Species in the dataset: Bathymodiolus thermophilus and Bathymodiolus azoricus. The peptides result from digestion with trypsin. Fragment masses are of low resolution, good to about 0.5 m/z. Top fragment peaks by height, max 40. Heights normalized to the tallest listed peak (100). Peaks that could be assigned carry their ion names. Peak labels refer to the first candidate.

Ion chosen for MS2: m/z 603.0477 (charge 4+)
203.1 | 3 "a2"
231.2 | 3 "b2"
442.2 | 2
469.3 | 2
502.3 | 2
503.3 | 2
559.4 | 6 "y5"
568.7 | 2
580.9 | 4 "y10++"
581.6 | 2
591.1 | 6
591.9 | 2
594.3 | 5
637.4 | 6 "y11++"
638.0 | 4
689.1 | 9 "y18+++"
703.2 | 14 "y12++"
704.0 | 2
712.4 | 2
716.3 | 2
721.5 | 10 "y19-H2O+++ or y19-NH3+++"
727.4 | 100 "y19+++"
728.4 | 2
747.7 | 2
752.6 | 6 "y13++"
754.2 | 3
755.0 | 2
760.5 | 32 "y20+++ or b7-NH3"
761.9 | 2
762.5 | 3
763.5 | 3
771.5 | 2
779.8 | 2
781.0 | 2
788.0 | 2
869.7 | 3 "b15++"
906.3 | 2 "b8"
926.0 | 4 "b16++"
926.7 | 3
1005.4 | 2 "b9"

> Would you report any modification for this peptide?
No, there is none to report.

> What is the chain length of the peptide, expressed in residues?
It contains 21 residues.

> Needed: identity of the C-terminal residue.
Lysine, i.e. K.

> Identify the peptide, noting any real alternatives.
1) MVDTKDSEVMLSTHYLPSEVK	secure, 99%

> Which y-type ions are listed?
y5, y10, y11, y12, y13, y18 and y19.